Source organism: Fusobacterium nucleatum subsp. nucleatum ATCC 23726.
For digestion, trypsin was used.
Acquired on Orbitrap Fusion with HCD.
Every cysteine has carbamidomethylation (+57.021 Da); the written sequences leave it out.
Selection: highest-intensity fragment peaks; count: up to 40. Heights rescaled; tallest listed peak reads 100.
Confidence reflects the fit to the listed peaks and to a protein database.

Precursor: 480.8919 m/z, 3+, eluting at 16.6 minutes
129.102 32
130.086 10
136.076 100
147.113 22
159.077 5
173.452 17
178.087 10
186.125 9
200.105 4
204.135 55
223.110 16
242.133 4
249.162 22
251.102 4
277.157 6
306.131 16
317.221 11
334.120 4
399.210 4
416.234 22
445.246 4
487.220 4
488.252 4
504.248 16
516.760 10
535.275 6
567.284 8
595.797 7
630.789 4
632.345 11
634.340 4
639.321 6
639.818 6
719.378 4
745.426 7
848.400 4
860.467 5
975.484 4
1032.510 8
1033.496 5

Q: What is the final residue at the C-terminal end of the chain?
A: The residue is lysine (K).

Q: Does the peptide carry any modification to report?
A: No modification to report.

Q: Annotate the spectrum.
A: 147.113 y1, 504.248 y4, 632.345 y5, 745.426 y6, 860.467 y7, 975.484 y8, 488.252 y8^2, 1032.510 y9, 516.760 y9^2, 567.284 y10^2, 595.797 y11^2, 639.321 y12^2, 251.102 b2, 129.102 y1-H2O, 130.086 y1-NH3, 487.220 y4-NH3, 630.789 y12-NH3^2, 223.110 a2, 159.077 int(GT), 136.076 imm. Y, 639.818 y12^2 M+1

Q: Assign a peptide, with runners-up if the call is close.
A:
#1 YSGTGDDLKNNEK, confident, 99%